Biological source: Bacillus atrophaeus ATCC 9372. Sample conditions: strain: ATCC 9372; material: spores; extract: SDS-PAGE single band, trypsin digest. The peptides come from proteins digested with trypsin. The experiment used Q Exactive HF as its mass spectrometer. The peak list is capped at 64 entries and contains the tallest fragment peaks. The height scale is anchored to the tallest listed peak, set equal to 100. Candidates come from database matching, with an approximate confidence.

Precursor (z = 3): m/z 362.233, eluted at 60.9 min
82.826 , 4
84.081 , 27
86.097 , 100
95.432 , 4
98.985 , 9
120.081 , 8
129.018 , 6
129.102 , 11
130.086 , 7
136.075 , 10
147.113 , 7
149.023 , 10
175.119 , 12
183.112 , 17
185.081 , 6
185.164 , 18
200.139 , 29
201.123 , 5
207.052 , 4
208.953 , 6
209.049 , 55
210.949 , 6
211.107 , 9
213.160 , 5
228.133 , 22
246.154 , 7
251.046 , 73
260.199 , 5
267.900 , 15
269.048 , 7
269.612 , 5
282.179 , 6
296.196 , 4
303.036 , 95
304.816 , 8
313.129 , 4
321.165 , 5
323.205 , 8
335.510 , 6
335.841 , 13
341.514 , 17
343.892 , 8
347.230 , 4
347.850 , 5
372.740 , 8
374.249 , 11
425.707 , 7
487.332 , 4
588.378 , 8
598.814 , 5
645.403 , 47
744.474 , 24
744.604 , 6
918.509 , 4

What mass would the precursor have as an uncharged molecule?
1083.677 Da, found by subtracting 1.00728 from the m/z and multiplying the difference by 3.

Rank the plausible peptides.
LNIVGTLAKR
ID confidence: 0.99

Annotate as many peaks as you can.
mz,ion
84.081,Imm-K-17
86.097,Imm-L/I
175.119,y(1)
200.139,a(2)
211.107,b(2)-17
228.133,b(2)
323.205,y(6)^2
372.740,y(7)^2
374.249,y(3)
487.332,y(4)
588.378,y(5)
645.403,y(6)
744.474,y(7)

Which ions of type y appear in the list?
y1, y3, y4, y5, y6 and y7.

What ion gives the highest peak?
mz=86.097; ion=Imm-L/I; description=the immonium ion of leucine or isoleucine